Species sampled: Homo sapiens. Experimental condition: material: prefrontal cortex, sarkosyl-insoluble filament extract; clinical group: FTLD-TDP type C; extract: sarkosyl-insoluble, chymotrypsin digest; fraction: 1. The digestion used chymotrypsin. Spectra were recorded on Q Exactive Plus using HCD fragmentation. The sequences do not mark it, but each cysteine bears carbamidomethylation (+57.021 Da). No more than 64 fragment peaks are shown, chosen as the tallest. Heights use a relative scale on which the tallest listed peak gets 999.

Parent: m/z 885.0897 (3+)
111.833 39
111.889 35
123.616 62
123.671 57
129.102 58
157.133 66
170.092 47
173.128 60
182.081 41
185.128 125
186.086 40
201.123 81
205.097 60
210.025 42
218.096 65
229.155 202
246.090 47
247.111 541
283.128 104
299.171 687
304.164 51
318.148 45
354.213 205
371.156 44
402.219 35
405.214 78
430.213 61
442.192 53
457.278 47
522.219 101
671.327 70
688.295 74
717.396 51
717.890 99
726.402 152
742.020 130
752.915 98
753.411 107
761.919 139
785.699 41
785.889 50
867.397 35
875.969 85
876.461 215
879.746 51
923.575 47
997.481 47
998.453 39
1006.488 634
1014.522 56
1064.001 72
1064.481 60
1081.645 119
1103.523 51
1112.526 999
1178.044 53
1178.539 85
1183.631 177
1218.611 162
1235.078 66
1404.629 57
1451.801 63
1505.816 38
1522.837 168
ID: LANMPDPTQDEVRGDGEEGERKPL - probable, 90%
PTMs: none
Cleavages seen: 8 of 23
Protein: Ryanodine receptor 2 (RYR2, Q92736)
Peak assignments: 1112.526: y20^2 | 299.171: b3 | 1006.488: y18^2 | 229.155: y2 | 185.128: b2 | 1178.539: y21^2 isotope | 1064.001: y19^2 | 157.133: a2 | 1235.078: y22^2 | 218.096: int(NM-CO) | 430.213: b4 | 1014.522: y9 | 442.192: int(DPTQ) | 1178.044: y21^2 | 1103.523: y20-H2O^2 | 785.889: y14^2 | 246.090: int(NM) | 785.699: y21^3 | 186.086: int(AN) | 402.219: a4